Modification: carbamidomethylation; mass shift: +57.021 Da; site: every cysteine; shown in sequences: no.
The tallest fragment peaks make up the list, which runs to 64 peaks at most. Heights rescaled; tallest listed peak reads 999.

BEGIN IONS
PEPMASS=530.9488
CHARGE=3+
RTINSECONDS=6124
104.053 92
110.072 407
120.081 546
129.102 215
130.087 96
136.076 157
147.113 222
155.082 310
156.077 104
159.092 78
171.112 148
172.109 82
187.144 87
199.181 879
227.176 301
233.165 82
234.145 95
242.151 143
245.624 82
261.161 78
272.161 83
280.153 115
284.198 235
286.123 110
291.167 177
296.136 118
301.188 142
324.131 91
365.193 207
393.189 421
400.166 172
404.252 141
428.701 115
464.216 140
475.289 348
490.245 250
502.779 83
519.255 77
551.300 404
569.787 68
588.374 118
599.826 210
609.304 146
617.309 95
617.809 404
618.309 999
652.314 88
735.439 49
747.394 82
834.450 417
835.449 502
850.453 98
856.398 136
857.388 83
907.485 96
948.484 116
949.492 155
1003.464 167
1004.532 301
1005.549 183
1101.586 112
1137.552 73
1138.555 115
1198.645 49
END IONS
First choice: PSAHPPPGDFIALGSK - 99%
PTMs: none
Molecular formula: C73H111N19O21
Taxon: Gallus gallus
What each peak is: 110.072 = imm H | 120.081 = imm F | 129.102 = y1-H2O | 130.087 = y1-NH3 | 147.113 = y1 | 234.145 = y2 | 242.151 = int. ALG | 245.624 = b5 2+ | 291.167 = y3 | 296.136 = int. SAH | 365.193 = a4 | 393.189 = b4 | 404.252 = y4 | 428.701 = b9 2+ | 464.216 = int. PPPGD | 475.289 = y5 | 490.245 = b5 | 502.779 = y10 2+ | 551.300 = y11 2+ | 588.374 = y6 | 599.826 = y12 2+ | 735.439 = y7 | 747.394 = y15 2+ | 856.398 = b9 | 907.485 = y9 | 1003.464 = b10 | 1004.532 = y10 | 1101.586 = y11 | 1198.645 = y12

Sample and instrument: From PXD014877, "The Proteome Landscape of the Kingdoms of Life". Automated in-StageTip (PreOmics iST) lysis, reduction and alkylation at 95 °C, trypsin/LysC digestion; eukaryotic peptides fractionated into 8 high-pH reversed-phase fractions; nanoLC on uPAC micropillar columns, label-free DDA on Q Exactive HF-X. The sample: organism: Gallus gallus; fraction: high-pH fraction 7. Protease: trypsin. Fragmentation = HCD.